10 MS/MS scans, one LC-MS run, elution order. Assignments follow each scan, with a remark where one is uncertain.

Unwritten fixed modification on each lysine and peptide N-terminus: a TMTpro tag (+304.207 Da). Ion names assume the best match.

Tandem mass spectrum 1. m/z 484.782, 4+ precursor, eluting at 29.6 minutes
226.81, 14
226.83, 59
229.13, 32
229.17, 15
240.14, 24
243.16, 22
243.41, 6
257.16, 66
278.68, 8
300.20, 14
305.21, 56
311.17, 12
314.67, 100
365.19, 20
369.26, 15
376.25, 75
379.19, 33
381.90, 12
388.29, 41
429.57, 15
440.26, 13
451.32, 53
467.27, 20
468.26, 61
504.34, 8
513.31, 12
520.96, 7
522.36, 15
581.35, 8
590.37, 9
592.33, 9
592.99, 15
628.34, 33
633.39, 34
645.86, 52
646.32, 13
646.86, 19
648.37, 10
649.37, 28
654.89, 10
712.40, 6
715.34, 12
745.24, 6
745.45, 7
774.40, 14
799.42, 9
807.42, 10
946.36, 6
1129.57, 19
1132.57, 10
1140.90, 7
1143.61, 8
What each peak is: [(451.32, "y1 +K"), (522.36, "y2 +A"), (590.37, "y5^2+ +KN(-nh3)Q"), (654.89, "y6^2+ +E"), (712.40, "y7^2+ +D"), (520.96, "y8^3+ +H"), (376.25, "b1 +A"), (513.31, "b2 +H"), (257.16, "b2^2+"), (628.34, "b3 +D"), (314.67, "b3^2+"), (379.19, "b4^2+ +E"), (429.57, "b6^3+ +KN(-nh3)"), (504.34, "y2-18"), (633.39, "y3-17"), (305.21, "intact tag")]
Candidate: AHDEKN(-nh3)QAK
Probability: 40%
Next best: AHDEKNQ(-nh3)AK, probability 30%; other, probability 30%
Measured neutral mass: 1935.099 Da

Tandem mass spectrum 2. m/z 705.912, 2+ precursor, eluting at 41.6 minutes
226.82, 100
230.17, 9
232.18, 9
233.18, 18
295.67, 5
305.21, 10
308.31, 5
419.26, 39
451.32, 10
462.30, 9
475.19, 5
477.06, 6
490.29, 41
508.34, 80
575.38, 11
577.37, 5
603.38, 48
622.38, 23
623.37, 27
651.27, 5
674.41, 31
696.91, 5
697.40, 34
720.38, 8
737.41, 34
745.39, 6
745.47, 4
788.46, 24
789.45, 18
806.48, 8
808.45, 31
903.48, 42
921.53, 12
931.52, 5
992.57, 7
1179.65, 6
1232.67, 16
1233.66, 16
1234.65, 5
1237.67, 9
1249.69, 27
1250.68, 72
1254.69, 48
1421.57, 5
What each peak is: [(451.32, "y1 +K"), (508.34, "y2 +G"), (623.37, "y3 +N(deam)"), (737.41, "y4 +N"), (808.45, "y5 +A"), (921.53, "y6 +L"), (992.57, "y7 +A"), (419.26, "b1 +N"), (490.29, "b2 +A"), (603.38, "b3 +L"), (674.41, "b4 +A"), (788.46, "b5 +N"), (903.48, "b6 +N(deam)"), (720.38, "y4-17"), (462.30, "a2"), (575.38, "a3"), (696.91, "prec-18^2+"), (697.40, "prec-17^2+"), (305.21, "intact tag")]
Candidate: NALANN(deam)GK
Probability: 98%
PTMs: deamidation on N6; Molecular formula: C48[13C]14H105N13[15N]4O19; Measured neutral mass: 1409.809 Da; Order not shown by the fragments: none

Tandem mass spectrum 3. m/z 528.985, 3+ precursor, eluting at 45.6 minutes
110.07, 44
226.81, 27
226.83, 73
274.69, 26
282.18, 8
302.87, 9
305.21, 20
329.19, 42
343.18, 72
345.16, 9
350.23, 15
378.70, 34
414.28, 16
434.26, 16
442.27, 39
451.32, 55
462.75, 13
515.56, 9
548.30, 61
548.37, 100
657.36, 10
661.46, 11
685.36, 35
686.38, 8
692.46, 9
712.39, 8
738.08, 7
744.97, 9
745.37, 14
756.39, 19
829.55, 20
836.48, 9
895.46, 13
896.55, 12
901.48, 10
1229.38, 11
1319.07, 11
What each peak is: [(451.32, "y1 +K"), (548.37, "y2 +P"), (274.69, "y2^2+"), (661.46, "y3 +L"), (829.55, "y5 +PA"), (434.26, "b1 +Q(deam)"), (548.30, "b2 +N"), (685.36, "b3 +H"), (343.18, "b3^2+"), (756.39, "b4 +A"), (378.70, "b4^2+"), (462.75, "b6^2+ +PA"), (657.36, "a3"), (282.18, "internal PAL"), (110.07, "imm(H)"), (305.21, "intact tag")]
Candidate: Q(deam)NHAPALPK
Probability: 95%
PTMs: deamidation on Q1; Molecular formula: C59[13C]14H119N15[15N]4O19; Measured neutral mass: 1583.933 Da; Order not shown by the fragments: P5-A6

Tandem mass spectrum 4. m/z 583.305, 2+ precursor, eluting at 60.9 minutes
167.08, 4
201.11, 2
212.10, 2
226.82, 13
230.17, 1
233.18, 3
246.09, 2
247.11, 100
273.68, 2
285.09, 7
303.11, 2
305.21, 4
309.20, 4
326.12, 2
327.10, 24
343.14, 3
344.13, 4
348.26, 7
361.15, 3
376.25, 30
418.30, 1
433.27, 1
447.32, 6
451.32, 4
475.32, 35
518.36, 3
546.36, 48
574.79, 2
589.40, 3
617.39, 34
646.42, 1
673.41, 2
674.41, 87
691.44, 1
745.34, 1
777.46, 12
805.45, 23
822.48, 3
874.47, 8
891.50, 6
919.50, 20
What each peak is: [(247.11, "y2 +PM"), (361.15, "y3 +N"), (376.25, "b1 +A"), (475.32, "b2 +V"), (546.36, "b3 +A"), (617.39, "b4 +A"), (674.41, "b5 +G"), (805.45, "b6 +M"), (919.50, "b7 +N"), (343.14, "y3-18"), (344.13, "y3-17"), (348.26, "a1"), (447.32, "a2"), (518.36, "a3"), (589.40, "a4"), (646.42, "a5"), (777.46, "a6"), (891.50, "a7"), (574.79, "prec-17^2+"), (212.10, "internal NP"), (246.09, "internal MN"), (303.11, "internal GMN"), (305.21, "intact tag")]
Candidate: AVAAGMNPM
Probability: 99%
PTMs: only the fixed ones; Molecular formula: C43[13C]7H85N11[15N]2O14S2; Measured neutral mass: 1164.595 Da; Order not shown by the fragments: P8-M9

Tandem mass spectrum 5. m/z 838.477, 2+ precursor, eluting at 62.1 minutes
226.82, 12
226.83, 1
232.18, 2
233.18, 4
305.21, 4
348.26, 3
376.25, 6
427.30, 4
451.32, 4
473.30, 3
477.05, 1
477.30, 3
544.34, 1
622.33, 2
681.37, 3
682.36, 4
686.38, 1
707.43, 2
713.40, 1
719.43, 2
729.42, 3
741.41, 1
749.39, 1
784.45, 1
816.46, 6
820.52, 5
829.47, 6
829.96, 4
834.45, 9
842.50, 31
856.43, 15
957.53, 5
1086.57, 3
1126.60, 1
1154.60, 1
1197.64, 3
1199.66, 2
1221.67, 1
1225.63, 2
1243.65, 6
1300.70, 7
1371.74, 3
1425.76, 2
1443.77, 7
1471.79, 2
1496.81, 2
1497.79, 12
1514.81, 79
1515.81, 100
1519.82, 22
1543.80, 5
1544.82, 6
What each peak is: [(451.32, "y1 +K"), (707.43, "y4 +GQA"), (820.52, "y5 +L"), (957.53, "y6 +D(na)"), (1086.57, "y7 +E"), (1199.66, "y8 +L"), (1300.70, "y9 +T"), (376.25, "b1 +A"), (477.30, "b2 +T"), (719.43, "b4 +LE"), (856.43, "b5 +D(na)"), (1154.60, "b8 +LGQ"), (1225.63, "b9 +A"), (348.26, "a1"), (1126.60, "a8"), (1197.64, "a9"), (829.47, "prec-18^2+"), (829.96, "prec-17^2+"), (305.21, "intact tag")]
Candidate: ATLEDLGQAK + a sodium ion in place of a proton (+21.982 Da) (site open)
Probability: 90%
Measured neutral mass: 1674.939 Da

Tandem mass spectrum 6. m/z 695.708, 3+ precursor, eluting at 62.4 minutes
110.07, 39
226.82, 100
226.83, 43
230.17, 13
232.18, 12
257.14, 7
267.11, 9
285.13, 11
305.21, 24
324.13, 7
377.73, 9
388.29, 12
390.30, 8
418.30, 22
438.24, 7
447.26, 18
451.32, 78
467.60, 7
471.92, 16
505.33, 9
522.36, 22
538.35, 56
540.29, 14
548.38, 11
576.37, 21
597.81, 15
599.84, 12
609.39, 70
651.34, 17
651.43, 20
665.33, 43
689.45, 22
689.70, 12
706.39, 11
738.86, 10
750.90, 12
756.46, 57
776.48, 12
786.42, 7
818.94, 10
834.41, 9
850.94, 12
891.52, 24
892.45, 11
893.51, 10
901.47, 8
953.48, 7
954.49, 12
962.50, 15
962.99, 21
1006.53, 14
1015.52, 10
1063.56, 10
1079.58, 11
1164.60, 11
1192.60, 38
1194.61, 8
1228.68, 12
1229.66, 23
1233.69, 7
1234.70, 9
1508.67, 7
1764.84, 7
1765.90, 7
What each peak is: [(451.32, "y1 +K"), (522.36, "y2 +A"), (609.39, "y3 +S"), (756.46, "y4 +F"), (893.51, "y5 +H"), (447.26, "y5^2+"), (1079.58, "y7 +GE"), (540.29, "y7^2+"), (1194.61, "y8 +N(deam)"), (597.81, "y8^2+"), (834.41, "y13^2+"), (418.30, "b1 +I"), (505.33, "b2 +S"), (576.37, "b3 +A"), (689.45, "b4 +L"), (776.48, "b5 +S"), (891.52, "b6 +D"), (1006.53, "b7 +N(deam)"), (1063.56, "b8 +G"), (1192.60, "b9 +E"), (665.33, "b10^2+ +H"), (738.86, "b11^2+ +F"), (390.30, "a1"), (548.38, "a3"), (1164.60, "a9"), (689.70, "prec-18^3+"), (257.14, "internal HF-28"), (267.11, "internal EH"), (285.13, "internal HF"), (324.13, "internal GEH"), (110.07, "imm(H)"), (305.21, "intact tag")]
Candidate: ISALSDN(deam)GEHFSAK
Probability: 99%
PTMs: deamidation on N7; Molecular formula: C79[13C]14H147N19[15N]4O30; Measured neutral mass: 2084.102 Da; Order not shown by the fragments: none

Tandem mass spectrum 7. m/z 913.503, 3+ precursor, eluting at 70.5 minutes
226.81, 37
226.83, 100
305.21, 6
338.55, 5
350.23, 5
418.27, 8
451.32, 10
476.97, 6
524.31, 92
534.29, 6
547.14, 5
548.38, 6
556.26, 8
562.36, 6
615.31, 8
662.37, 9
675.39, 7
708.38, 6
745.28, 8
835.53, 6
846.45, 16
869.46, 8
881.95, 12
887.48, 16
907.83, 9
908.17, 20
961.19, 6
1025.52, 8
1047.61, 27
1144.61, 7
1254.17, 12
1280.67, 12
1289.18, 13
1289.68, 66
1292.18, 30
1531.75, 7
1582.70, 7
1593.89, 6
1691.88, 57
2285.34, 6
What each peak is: [(451.32, "y1 +K"), (835.53, "y4 +RVE"), (418.27, "y4^2+"), (1047.61, "y6 +PD"), (524.31, "y6^2+"), (708.38, "y10^2+"), (556.26, "b2 +ND(na)"), (1691.88, "b14"), (1144.61, "b19^2+"), (562.36, "y2-18"), (907.83, "prec-17^3+"), (305.21, "intact tag"), (908.17, "prec-17^3+ isotope")]
Candidate: NDLQGATLAIVPGDPDRVEK and a sodium ion in place of a proton (+21.982 Da), position not fixed by the fragments
Probability: 40%
Next best: other, probability 60%
Measured neutral mass: 2737.487 Da

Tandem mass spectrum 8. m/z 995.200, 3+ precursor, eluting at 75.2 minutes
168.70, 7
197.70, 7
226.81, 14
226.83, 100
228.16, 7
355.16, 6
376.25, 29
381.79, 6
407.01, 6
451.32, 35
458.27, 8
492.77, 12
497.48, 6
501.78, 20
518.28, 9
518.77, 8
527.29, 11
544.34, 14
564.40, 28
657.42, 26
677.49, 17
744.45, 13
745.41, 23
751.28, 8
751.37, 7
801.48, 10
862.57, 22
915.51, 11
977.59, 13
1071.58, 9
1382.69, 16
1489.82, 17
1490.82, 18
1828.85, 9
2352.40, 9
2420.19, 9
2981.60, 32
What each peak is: [(451.32, "y1 +K"), (564.40, "y2 +L"), (677.49, "y3 +L"), (862.57, "y5 +GQ"), (977.59, "y6 +N(deam)"), (1489.82, "y12"), (745.41, "y12^2+"), (376.25, "b1 +A"), (544.34, "b3 +PA"), (657.42, "b4 +L"), (744.45, "b5 +S"), (801.48, "b6 +G"), (915.51, "b7 +N"), (2420.19, "b22"), (1071.58, "b9-18"), (355.16, "internal PAAD"), (1490.82, "y12 isotope")]
Candidate: APALSGNSSYELPAADGTN(deam)GQLLK
Probability: 98%
PTMs: deamidation on N19; Molecular formula: C118[13C]14H213N29[15N]4O44; Species: Bdellovibrio bacteriovorus; Measured neutral mass: 2982.578 Da; Order not shown by the fragments: P2-A3, S8-L12, P13-T18, G20-Q21

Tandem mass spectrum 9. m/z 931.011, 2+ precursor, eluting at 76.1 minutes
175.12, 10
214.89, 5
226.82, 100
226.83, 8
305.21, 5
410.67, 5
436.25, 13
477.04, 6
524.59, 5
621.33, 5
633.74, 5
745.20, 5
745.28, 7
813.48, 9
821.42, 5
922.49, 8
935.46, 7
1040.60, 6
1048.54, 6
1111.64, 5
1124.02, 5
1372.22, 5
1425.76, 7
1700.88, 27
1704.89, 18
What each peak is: [(175.12, "y1 +R"), (813.48, "y7"), (1040.60, "y9 +NI"), (1111.64, "y10 +A"), (1425.76, "y13 +ANQ(deam)"), (436.25, "b1 +M"), (621.33, "b3 +AN"), (821.42, "b5 +Q(deam)A"), (935.46, "b6 +N"), (1048.54, "b7 +I"), (922.49, "prec-17^2+"), (305.21, "intact tag")]
Candidate: MANQ(deam)ANIPVITLDR
Probability: 95%
PTMs: deamidation on Q4; Molecular formula: C74[13C]7H138N20[15N]2O25S; Measured neutral mass: 1860.007 Da; Order not shown by the fragments: A2-N3, P8-D13

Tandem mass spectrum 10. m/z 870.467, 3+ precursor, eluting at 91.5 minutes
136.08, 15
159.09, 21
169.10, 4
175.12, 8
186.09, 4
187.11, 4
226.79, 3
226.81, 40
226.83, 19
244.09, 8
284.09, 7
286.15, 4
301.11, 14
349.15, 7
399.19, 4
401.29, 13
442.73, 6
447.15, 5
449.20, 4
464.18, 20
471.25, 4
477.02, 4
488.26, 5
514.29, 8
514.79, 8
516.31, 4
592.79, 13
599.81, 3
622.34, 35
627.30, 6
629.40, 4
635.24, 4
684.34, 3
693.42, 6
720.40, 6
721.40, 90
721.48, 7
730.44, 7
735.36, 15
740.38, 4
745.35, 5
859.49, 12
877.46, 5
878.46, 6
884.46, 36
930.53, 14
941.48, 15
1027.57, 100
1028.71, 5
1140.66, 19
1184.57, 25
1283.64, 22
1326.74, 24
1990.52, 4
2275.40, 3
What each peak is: [(175.12, "y1 +R"), (401.29, "y3 +LI"), (516.31, "y4 +D"), (629.40, "y5 +L"), (730.44, "y6 +T"), (859.49, "y7 +E"), (930.53, "y8 +A"), (1027.57, "y9 +P"), (514.29, "y9^2+"), (1140.66, "y10 +L"), (1326.74, "y11 +W"), (622.34, "b3 +STQ(deam)"), (721.40, "b4 +V"), (884.46, "b5 +Y"), (941.48, "b6 +G"), (1184.57, "b8 +QD"), (1283.64, "b9 +V"), (169.10, "internal PA"), (186.09, "internal GQ"), (244.09, "internal QD"), (286.15, "internal VW"), (301.11, "internal GQD"), (349.15, "internal YGQ"), (399.19, "internal PAET"), (449.20, "internal Q(deam)VYG"), (464.18, "internal YGQD"), (627.30, "internal PAETLD"), (136.08, "imm(Y)"), (159.09, "imm(W)"), (514.79, "y9^2+ isotope")]
Candidate: STQ(deam)VYGQDVWLPAETLDLIR
Probability: 95%
PTMs: deamidation on Q3; Molecular formula: C112[13C]7H186N26[15N]2O37; Measured neutral mass: 2608.379 Da; Order not shown by the fragments: S1-Q3, Q7-D8

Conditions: Proteins were cut into peptides with trypsin. Mass spectrometer used: Orbitrap Fusion Lumos.